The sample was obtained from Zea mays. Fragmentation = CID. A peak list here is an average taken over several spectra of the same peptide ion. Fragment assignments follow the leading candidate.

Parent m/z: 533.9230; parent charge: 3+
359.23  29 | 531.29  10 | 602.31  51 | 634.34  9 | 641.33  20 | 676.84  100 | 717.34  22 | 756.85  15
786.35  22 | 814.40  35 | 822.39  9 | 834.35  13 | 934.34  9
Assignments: y3 +ALR = 359.23 | y5 +GD = 531.29 | y6 +A = 602.31 | y7 +D = 717.34 | y8 +P = 814.40 | y12(2+) = 641.33 | y13(2+) +A = 676.84 | y14(2+) +C(cam) = 756.85 | b7 = 786.35
Candidates, best first: {"SC(cam)AVRPDPDAGDALR": 0.99}
Theoretical neutral mass: 1598.7471 Da | Backbone bonds with an ion: 8 of 14